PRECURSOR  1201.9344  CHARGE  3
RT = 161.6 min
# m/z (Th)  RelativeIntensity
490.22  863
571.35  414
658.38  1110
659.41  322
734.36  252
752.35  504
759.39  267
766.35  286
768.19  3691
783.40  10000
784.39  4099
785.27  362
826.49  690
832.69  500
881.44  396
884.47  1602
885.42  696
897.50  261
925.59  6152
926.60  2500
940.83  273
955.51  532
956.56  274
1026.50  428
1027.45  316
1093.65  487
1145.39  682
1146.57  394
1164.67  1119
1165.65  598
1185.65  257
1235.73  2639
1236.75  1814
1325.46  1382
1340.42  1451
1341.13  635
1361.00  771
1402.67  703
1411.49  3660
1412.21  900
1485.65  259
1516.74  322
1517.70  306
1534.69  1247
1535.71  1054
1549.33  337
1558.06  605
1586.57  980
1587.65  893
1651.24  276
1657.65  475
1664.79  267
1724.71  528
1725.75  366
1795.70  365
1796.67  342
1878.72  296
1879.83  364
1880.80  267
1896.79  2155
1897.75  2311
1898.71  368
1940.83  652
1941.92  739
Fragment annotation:
490.22: y3
571.35: b3
658.38: b4
659.41: b4 isotope
766.35: y6-NH3
768.19: y14^2
783.40: y6
784.39: y6 isotope
826.49: b6
884.47: y7
885.42: y7 isotope
925.59: b7
926.60: b7 isotope
955.51: y8
956.56: y8 isotope
1026.50: y9
1027.45: y9 isotope
1093.65: b9
1164.67: b10
1165.65: b10 isotope
1235.73: b11
1236.75: b11 isotope
1325.46: b25^2
1340.42: y26^2
1411.49: b27^2
1516.74: y14-H2O
1534.69: y14
1535.71: y14 isotope
1940.83: b18
1941.92: b18 isotope
Candidate sequences:
1. (+229.16)-EVLSPAVPAAAPSSSMSEEPGPEQAATPPVWER | fairly high, 90%
Precursor mass error: +1.3 ppm; Intensity explained: 73%; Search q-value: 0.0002; Species: Homo sapiens; Residues whose order the peaks leave open: E1-L3, P5-A6, P8-A9, P12-E18, P20-Q24, P28-V30, W31-R33

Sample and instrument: The sample was obtained from Homo sapiens. Sample conditions: run type: fraction series; strain: Jurkat; material: cells; health: T-cell acute lymphoblastic leukemia cell line; time: 4 hours; tmt channels: vehicle (DMSO) x3, ALV1 1 µM, ALV2 1 µM; fraction: 5. Protease: trypsin. The fragmentation method was CID, and the measurements were made on Orbitrap Fusion Lumos. The fragment scans are low resolution (about ±0.5 m/z).